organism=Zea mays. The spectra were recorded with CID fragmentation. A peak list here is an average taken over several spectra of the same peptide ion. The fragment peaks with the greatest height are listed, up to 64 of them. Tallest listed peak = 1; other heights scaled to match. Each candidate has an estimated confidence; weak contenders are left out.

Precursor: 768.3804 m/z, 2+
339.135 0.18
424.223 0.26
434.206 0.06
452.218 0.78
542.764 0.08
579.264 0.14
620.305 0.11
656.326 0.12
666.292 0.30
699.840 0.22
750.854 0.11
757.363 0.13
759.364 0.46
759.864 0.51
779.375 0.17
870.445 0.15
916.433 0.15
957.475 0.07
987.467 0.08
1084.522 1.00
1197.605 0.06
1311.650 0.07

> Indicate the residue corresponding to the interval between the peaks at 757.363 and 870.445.
Observed difference: 113.082. Matching residue: leucine or isoleucine (L/I). Residue mass: 113.084.

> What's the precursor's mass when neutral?
Neutral mass = 2 × (m/z − 1.00728) = 1534.746 Da.

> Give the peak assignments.
579.264 -> y4, 666.292 -> y5, 779.375 -> y6, 916.433 -> y7, 987.467 -> y8, 1084.522 -> y9, 542.764 -> y9^2, 1197.605 -> y10, 1311.650 -> y11, 656.326 -> y11^2, 699.840 -> y12^2, 339.135 -> b3, 452.218 -> b4, 620.305 -> b6, 757.363 -> b7, 870.445 -> b8, 957.475 -> b9, 434.206 -> b4-H2O, 424.223 -> a4, 759.364 -> p-H2O^2, 759.864 -> p-H2O^2 13C

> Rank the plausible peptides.
HSNIPAHISPC[+57.0215]FR [almost certain]